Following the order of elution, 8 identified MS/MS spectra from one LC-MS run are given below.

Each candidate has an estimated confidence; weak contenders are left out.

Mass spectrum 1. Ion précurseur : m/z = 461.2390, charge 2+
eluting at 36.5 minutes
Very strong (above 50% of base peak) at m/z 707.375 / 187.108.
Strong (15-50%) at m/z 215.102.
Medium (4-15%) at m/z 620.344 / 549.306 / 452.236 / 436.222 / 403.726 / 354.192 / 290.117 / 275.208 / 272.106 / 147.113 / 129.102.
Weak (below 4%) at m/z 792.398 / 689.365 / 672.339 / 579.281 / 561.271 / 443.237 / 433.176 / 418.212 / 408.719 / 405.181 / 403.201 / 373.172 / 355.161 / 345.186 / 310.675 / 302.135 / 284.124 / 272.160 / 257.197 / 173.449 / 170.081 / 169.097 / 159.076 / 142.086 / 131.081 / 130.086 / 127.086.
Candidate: DVSAIC[+58.0055]KK (90%)
Matched peaks:
147.113 y1
275.208 y2
436.222 y3
549.306 y4
620.344 y5
310.675 y5(2+)
707.375 y6
354.192 y6(2+)
403.726 y7(2+)
215.102 b2
302.135 b3
373.172 b4
129.102 y1-H2O
130.086 y1-NH3
257.197 y2-H2O
418.212 y3-H2O
689.365 y6-H2O
345.186 y6-H2O(2+)
284.124 b3-H2O
355.161 b4-H2O
187.108 a2
452.236 precursor-H2O(2+)
131.081 int(SA-CO)
159.076 int(SA)
272.160 int(SAI)
290.117 int(C[+58.0055]K)
403.201 int(IC[+58.0055]K)
433.176 int(SAIC[+58.0055])

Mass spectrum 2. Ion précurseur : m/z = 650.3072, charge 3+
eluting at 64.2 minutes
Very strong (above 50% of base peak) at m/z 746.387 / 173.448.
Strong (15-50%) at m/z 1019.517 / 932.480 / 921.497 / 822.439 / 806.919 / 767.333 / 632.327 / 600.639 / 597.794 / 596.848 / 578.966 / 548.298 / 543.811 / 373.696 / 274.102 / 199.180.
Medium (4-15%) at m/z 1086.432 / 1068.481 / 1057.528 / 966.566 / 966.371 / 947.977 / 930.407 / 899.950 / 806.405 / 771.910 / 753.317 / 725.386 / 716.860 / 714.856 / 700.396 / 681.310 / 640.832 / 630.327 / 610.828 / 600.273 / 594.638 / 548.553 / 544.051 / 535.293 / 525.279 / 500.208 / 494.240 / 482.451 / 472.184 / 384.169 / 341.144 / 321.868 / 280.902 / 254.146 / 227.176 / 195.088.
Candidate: GHADLSADYSSVPNEMKK (90%)
Matched peaks:
535.293 y4
746.387 y6
373.696 y6(2+)
932.480 y8
1019.517 y9
195.088 b2
494.240 b5
767.333 b8
384.169 b8(2+)
930.407 b9
500.208 b10-H2O(2+)
1086.432 b11-H2O
274.102 int(SAD)
341.144 int(PNE)
472.184 int(PNEM)

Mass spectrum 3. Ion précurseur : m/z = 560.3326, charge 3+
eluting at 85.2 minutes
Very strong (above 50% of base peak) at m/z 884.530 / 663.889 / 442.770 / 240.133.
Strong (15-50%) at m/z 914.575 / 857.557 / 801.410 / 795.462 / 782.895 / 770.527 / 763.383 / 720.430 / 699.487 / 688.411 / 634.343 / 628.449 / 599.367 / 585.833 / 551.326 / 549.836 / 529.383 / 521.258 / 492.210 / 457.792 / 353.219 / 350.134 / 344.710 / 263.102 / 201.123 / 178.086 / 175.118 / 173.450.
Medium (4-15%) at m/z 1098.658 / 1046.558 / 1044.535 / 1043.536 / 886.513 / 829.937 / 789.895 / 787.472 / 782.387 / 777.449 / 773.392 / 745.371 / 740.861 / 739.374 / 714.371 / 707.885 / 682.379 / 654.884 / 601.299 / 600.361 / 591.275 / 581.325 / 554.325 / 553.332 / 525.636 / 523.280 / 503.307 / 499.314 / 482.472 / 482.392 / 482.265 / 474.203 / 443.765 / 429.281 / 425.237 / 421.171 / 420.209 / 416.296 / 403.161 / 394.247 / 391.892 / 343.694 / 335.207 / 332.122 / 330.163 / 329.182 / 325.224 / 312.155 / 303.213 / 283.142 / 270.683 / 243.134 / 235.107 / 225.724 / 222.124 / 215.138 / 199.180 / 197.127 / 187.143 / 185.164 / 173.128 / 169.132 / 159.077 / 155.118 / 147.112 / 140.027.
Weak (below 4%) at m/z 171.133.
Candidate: [-17.0265]-QKIEVTIPVKGNTIR (99%)
Matched peaks:
175.118 y1
688.411 y6
344.710 y6(2+)
787.472 y7
394.247 y7(2+)
884.530 y8
442.770 y8(2+)
499.314 y9(2+)
1098.658 y10
549.836 y10(2+)
599.367 y11(2+)
663.889 y12(2+)
720.430 y13(2+)
240.133 b2
353.219 b3
482.265 b4
581.325 b5
682.379 b6
795.462 b7
654.884 y12-H2O(2+)
222.124 b2-H2O
335.207 b3-H2O
777.449 b7-H2O
551.326 b10-H2O(2+)
325.224 a3
553.332 a5
554.325 precursor-H2O(3+)
169.132 int(PV-CO)
173.128 int(VT-CO)
187.143 int(TI-CO)
197.127 int(PV)
201.123 int(VT)
215.138 int(TI)
243.134 int(IE)
329.182 int(NTI)

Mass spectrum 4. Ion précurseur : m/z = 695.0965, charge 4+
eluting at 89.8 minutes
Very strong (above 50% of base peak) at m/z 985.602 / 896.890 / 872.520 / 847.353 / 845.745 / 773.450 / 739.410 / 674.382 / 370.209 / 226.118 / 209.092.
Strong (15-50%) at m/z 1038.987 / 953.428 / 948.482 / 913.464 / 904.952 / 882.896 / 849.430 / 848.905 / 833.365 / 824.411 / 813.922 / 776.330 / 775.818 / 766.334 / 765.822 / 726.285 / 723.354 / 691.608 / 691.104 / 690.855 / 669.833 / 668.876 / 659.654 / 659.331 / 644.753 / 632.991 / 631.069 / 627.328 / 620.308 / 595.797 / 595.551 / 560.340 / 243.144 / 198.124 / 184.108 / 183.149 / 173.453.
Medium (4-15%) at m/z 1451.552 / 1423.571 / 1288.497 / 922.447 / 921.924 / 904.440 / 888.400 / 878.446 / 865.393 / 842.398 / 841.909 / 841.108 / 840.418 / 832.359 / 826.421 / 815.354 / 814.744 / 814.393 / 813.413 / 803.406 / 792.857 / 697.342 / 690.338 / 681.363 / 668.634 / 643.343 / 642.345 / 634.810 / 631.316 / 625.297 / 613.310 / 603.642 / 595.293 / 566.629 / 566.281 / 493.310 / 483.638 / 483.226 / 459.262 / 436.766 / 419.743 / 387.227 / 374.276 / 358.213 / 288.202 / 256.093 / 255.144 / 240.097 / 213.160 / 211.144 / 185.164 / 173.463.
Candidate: NKPIFTPHM[+15.9949]DC[+58.0055]GDYVIVVNADKVK (90%)
Matched peaks:
374.276 y3
560.340 y5
674.382 y6
773.450 y7
387.227 y7(2+)
872.520 y8
436.766 y8(2+)
985.602 y9
493.310 y9(2+)
1038.987 y18(2+)
845.745 y22(3+)
243.144 b2
765.822 b13(2+)
847.353 b14(2+)
896.890 b15(2+)
953.428 b16(2+)
226.118 b2-NH3
358.213 int(PIF)
459.262 int(PIFT)

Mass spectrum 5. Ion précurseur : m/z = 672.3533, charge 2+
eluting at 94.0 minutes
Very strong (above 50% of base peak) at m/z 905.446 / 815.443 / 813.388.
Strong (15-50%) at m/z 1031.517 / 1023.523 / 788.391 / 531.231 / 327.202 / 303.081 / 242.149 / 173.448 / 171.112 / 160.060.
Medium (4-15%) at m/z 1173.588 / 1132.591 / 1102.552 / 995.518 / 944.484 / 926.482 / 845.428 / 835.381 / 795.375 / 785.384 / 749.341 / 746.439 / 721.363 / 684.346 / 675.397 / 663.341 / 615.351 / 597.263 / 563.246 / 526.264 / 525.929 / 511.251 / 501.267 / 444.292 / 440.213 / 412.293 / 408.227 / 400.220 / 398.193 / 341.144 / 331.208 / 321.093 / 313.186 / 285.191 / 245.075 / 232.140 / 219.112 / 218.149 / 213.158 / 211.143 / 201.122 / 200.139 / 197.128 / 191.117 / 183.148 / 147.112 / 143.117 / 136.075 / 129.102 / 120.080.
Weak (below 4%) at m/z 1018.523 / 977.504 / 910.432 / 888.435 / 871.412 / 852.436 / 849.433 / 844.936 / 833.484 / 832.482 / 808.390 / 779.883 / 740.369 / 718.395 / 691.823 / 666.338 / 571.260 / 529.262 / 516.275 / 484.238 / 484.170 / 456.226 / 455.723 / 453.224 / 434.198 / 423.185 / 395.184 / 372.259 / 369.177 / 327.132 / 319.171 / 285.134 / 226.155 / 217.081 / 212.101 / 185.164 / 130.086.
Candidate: GLAASEPC[+58.0055]IIVGR (90%)
Matched peaks:
232.140 y2
331.208 y3
444.292 y4
718.395 y6
815.443 y7
408.227 y7(2+)
944.484 y8
1031.517 y9
1102.552 y10
1173.588 y11
171.112 b2
242.149 b3
313.186 b4
400.220 b5
529.262 b6
926.482 y8-H2O
511.251 b6-H2O
143.117 a2
285.191 a4
501.267 a6
663.341 precursor-H2O(2+)

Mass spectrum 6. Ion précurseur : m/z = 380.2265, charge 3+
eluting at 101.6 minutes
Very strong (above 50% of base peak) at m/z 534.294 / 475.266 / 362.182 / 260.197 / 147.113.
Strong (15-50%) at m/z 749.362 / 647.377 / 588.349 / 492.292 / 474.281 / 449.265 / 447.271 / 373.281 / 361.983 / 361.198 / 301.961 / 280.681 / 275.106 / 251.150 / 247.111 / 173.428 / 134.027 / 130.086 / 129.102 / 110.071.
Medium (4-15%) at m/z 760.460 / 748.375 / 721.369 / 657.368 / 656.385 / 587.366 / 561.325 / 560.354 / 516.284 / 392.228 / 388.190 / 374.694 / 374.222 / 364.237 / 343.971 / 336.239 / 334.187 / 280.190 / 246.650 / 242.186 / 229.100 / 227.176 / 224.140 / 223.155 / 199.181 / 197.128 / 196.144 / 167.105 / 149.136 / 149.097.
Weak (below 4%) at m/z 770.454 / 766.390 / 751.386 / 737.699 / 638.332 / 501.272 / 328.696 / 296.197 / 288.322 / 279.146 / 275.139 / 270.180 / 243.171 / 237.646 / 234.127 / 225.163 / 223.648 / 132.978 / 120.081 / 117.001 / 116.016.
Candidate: QIHLIC[+58.0055]ILK (90%)
Matched peaks:
147.113 y1
260.197 y2
373.281 y3
534.294 y4
647.377 y5
760.460 y6
449.265 y7(2+)
492.292 b4
246.650 b4(2+)
766.390 b6
129.102 y1-H2O
130.086 y1-NH3
242.186 y2-H2O
243.171 y2-NH3
516.284 y4-H2O
224.140 b2-H2O
361.198 b3-H2O
362.182 b3-NH3
474.281 b4-H2O
475.266 b4-NH3
237.646 b4-H2O(2+)
587.366 b5-H2O
588.349 b5-NH3
748.375 b6-H2O
749.362 b6-NH3
374.694 b6-H2O(2+)
374.222 precursor-H2O(3+)
199.181 int(LI-CO)
223.155 int(IH-CO)
227.176 int(LI)
247.111 int(IC[+58.0055]-CO)
251.150 int(IH)
275.106 int(IC[+58.0055])
364.237 int(IHL)
388.190 int(LIC[+58.0055])
501.272 int(LIC[+58.0055]I)
110.071 imm. H

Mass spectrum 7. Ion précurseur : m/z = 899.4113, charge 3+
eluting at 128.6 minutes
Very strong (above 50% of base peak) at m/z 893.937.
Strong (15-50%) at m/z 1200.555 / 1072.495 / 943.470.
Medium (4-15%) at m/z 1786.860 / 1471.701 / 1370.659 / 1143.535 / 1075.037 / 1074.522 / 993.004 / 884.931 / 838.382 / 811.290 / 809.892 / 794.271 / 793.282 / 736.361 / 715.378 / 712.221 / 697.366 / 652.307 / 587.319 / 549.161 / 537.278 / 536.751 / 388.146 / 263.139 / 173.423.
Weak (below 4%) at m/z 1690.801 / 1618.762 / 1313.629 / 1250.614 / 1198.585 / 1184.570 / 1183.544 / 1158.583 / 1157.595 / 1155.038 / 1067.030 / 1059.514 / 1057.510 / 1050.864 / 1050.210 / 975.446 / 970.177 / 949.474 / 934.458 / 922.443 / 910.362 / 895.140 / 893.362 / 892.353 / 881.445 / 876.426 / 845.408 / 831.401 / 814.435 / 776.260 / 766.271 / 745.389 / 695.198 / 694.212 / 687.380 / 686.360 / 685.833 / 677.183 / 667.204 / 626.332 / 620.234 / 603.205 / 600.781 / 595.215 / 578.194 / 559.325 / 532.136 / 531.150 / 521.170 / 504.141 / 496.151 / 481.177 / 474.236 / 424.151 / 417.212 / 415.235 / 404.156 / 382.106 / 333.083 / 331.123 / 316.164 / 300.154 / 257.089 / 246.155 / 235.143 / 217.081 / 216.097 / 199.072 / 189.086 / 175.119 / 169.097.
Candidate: DTNGC[+58.0055]YVVPAFTGLGAPHWDQYAR (90%)
Matched peaks:
175.119 y1
246.155 y2
537.278 y4
652.307 y5
838.382 y6
975.446 y7
1072.495 y8
536.751 y8(2+)
1143.535 y9
1200.555 y10
600.781 y10(2+)
1313.629 y11
1370.659 y12
685.833 y12(2+)
1471.701 y13
736.361 y13(2+)
1618.762 y14
809.892 y14(2+)
845.408 y15(2+)
1786.860 y16
893.937 y16(2+)
943.470 y17(2+)
993.004 y18(2+)
1074.522 y19(2+)
1155.038 y20(2+)
1183.544 y21(2+)
217.081 b2
331.123 b3
388.146 b4
549.161 b5
712.221 b6
811.290 b7
910.362 b8
884.931 y16-H2O(2+)
934.458 y17-H2O(2+)
199.072 b2-H2O
531.150 b5-H2O
532.136 b5-NH3
694.212 b6-H2O
695.198 b6-NH3
793.282 b7-H2O
794.271 b7-NH3
892.353 b8-H2O
189.086 a2
169.097 int(PA)
216.097 int(TN)
235.143 int(YV-CO)
263.139 int(YV)
316.164 int(PAF)
333.083 int(NGC[+58.0055])
382.106 int(GC[+58.0055]Y)
415.235 int(VPAF)
417.212 int(PAFT)
424.151 int(C[+58.0055]YV)
474.236 int(PAFTG)
481.177 int(GC[+58.0055]YV)
496.151 int(NGC[+58.0055]Y)
587.319 int(PAFTGL)

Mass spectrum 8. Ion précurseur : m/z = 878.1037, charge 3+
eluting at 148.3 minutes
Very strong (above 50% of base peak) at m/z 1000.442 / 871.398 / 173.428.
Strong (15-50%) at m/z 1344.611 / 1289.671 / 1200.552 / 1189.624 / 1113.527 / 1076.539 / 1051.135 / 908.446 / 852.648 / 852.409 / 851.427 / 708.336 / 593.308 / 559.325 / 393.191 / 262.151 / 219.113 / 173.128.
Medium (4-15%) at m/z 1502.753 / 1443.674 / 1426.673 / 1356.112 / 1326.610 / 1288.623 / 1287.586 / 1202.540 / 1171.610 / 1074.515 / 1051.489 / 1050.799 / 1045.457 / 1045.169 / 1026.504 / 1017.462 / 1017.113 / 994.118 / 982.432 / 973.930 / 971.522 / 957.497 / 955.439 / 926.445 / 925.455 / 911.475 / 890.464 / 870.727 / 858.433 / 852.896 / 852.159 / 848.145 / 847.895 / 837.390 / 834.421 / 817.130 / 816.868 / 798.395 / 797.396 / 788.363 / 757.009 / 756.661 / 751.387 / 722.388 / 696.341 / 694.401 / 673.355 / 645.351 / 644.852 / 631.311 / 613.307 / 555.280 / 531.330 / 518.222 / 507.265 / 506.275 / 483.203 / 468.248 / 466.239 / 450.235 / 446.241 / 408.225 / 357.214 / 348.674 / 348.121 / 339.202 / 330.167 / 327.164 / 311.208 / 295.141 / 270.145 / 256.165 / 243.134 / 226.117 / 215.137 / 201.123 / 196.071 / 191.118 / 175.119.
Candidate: AFLGGLYEGPAIVGSSLEYDSIMSR (99%)
Matched peaks:
175.119 y1
262.151 y2
393.191 y3
506.275 y4
593.308 y5
708.336 y6
871.398 y7
1000.442 y8
1113.527 y9
1200.552 y10
1287.586 y11
1344.611 y12
1443.674 y13
219.113 b2
446.241 b5
559.325 b6
722.388 b7
851.427 b8
908.446 b9
1076.539 b11
1189.624 b12
982.432 y8-H2O
1326.610 y12-H2O
1171.610 b12-H2O
191.118 a2
531.330 a6
173.128 int(SL-CO)
201.123 int(SL)
215.137 int(LE-CO)
226.117 int(GPA)
243.134 int(LE)
330.167 int(SLE)
339.202 int(GPAI)
357.214 int(IVGS)

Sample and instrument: Recorded for this sample: material: cell lysate; treatment: vehicle (DMSO); time: 4 h. Proteolysis: trypsin. Recorded on Orbitrap Fusion.